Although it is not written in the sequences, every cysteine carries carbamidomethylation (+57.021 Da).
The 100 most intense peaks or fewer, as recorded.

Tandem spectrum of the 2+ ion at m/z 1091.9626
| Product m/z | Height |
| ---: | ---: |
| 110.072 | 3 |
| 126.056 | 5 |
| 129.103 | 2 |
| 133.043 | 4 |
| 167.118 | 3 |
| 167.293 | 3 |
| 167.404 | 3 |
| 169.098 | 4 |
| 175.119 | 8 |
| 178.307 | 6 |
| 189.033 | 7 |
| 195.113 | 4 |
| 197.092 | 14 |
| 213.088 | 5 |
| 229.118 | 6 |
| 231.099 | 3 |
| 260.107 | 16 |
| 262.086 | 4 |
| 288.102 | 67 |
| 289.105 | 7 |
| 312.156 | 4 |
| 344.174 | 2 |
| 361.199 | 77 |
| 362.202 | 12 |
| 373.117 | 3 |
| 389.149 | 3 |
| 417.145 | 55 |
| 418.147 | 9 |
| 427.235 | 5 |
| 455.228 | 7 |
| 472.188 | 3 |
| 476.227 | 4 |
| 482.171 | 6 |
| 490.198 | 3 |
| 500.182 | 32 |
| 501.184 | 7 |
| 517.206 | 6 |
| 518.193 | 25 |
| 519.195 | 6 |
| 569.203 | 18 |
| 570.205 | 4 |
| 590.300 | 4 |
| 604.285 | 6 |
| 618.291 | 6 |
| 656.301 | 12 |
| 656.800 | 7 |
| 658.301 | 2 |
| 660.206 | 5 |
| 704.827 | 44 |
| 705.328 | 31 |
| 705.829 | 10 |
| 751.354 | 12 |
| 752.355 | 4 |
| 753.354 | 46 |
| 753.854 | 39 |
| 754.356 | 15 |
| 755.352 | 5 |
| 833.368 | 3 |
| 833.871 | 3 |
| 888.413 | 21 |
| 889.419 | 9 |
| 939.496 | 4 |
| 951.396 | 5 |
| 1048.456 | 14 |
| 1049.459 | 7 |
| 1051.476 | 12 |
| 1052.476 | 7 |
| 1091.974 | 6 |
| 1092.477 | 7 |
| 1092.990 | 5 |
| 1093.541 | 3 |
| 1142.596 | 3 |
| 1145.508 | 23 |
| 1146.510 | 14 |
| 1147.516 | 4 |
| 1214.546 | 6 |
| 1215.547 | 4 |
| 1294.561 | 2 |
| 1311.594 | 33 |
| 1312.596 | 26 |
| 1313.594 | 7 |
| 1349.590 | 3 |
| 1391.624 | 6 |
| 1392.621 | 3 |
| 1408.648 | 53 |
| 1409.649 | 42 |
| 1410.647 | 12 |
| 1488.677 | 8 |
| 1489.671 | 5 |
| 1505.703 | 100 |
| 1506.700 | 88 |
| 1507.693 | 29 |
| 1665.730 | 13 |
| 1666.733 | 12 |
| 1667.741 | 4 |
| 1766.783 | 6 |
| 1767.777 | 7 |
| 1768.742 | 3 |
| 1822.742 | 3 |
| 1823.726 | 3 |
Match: (fo)-CVETCPPPYYHFQDWR
How sure: probable, 90%
Modifications: formylation on the N-terminus | Chemical formula: C99H131N25O28S2 | Theoretical neutral mass: 2181.9037 Da | Bond coverage: 15 of 15 | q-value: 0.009 | Source protein: Insulin receptor (INSR, P06213) | Protein's organism: Homo sapiens | Observed mass: 2181.911 Da
Identified fragments: [(1505.703, "y11+"), (1506.700, "y11+ iso1"), (361.199, "y2+"), (288.102, "b2+"), (417.145, "b3+"), (1408.648, "y10+"), (753.354, "y11++"), (704.827, "y10++"), (1409.649, "y10+ iso1"), (753.854, "y11++ iso1"), (1311.594, "y9+"), (500.182, "b4-H2O+"), (705.328, "y10++ iso1"), (1507.693, "y11+ iso2"), (1312.596, "y9+ iso1"), (518.193, "b4+"), (888.413, "y6+"), (260.107, "a2+"), (754.356, "y11++ iso2"), (1665.730, "y12+"), (1410.647, "y10+ iso2"), (362.202, "y2+ iso1"), (751.354, "y5+"), (1666.733, "y12+ iso1"), (1051.476, "y7+"), (656.301, "y9++"), (705.829, "y10++ iso2"), (889.419, "y6+ iso1"), (418.147, "b3+ iso1"), (1488.677, "y11-NH3+"), (175.119, "y1+"), (1313.594, "y9+ iso2"), (656.800, "y9++ iso1"), (1052.476, "y7+ iso1"), (1767.777, "y13+ iso1"), (289.105, "b2+ iso1"), (501.184, "b4-H2O+ iso1"), (455.228, "PPPY internal"), (189.033, "b1+"), (1766.783, "y13+"), (229.118, "VE internal"), (618.291, "PPPYY internal"), (1391.624, "y10-NH3+"), (519.195, "b4+ iso1"), (1214.546, "y8+"), (604.285, "y4+"), (1489.671, "y11-NH3+ iso1"), (213.088, "ET-H2O internal"), (755.352, "PPPYYH internal"), (133.043, "imm. C(cam)"), (1667.741, "y12+ iso2"), (476.227, "y3+"), (752.355, "y5+ iso1"), (195.113, "PP internal"), (1215.547, "y8+ iso1"), (262.086, "TC internal"), (833.368, "y12++"), (833.871, "y12++ iso1"), (1392.621, "y10-NH3+ iso1"), (389.149, "a3+"), (231.099, "ET internal"), (167.118, "PP-CO internal"), (110.072, "imm. H"), (490.198, "a4+"), (658.301, "PPYYH internal"), (344.174, "y2-NH3+"), (1294.561, "y9-NH3+")]

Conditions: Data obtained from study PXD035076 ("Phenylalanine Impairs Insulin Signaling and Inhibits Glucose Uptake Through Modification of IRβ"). The sample derives from Homo sapiens. Sample details: strain: HepG2; material: cells; genotype: ectopic expression of FLAG-tagged insulin receptor; extract: anti-FLAG immunoprecipitation of insulin receptor, on-bead trypsin digest. Digestion enzyme: trypsin. Fragmentation was carried out by HCD, with Orbitrap Fusion Lumos as the instrument.